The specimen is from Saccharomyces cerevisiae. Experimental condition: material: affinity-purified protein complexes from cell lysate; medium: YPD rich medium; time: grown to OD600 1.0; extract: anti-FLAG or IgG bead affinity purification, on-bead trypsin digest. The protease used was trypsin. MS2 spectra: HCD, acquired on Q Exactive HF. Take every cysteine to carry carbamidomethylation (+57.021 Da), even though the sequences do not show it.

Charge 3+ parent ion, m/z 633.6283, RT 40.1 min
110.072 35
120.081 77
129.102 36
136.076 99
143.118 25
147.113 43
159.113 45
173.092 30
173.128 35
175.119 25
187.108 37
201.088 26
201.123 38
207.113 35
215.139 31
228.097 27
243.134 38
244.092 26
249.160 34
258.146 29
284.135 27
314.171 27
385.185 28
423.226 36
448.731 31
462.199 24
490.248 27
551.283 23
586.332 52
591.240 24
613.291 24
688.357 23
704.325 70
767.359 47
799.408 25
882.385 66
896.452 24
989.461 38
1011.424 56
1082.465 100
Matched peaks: 147.11 [y(1)] | 423.23 [y(3)] | 551.28 [y(4)] | 767.36 [y(6)] | 882.39 [y(7)] | 1011.42 [y(8)] | 1082.47 [y(9)] | 243.13 [b(2)] | 314.17 [b(3)] | 704.33 [b(6)] | 129.10 [y(1)-H2O] | 258.15 [y(2)-H2O] | 215.14 [a(2)] | 173.09 [internal EA-CO] | 201.09 [internal EA] | 244.09 [internal NE] | 462.20 [internal EAFN] | 120.08 [imm. F]
Candidates, best first:
1) IEAFNEIAEDSEQFEK: 99%
Modifications: none
Formula: C83H123N19O32
Share of listed intensity explained: 51%
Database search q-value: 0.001
Protein match: ATP-dependent molecular chaperone HSP82 (HSP82, P02829)
Residues: 401-416
Organism: Saccharomyces cerevisiae
Observed mass: 1897.863 Da
Cleavage: one end was not made by the enzyme